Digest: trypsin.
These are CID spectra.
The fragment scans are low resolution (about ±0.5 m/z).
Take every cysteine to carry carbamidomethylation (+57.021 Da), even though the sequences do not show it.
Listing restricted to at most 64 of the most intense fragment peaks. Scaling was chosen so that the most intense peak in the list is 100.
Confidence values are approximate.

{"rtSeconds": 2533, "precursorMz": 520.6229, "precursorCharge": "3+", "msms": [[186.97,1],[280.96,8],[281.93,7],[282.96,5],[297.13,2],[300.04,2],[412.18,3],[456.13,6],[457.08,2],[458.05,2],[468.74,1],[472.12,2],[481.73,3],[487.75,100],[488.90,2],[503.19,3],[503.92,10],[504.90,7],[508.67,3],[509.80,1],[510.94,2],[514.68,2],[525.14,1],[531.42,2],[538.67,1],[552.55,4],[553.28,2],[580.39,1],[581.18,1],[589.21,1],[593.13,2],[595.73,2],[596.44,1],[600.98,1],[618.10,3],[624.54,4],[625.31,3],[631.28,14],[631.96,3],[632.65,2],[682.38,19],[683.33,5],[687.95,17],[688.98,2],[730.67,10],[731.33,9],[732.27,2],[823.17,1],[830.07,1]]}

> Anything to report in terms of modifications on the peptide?
No modifications to list.

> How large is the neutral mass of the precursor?
1558.847 Da. Working: subtract the proton mass 1.00728 from the m/z, then multiply by 3.

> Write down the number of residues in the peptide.
Residue count: 14.

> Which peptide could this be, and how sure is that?
VPDAQIITEHPAIR 99%

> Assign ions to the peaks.
y7++ 412.18, y4 456.13, y4 13C 457.08, y13+++ 487.75, precursor-H2O+++ 514.68, y12++ 682.38, y13++ 730.67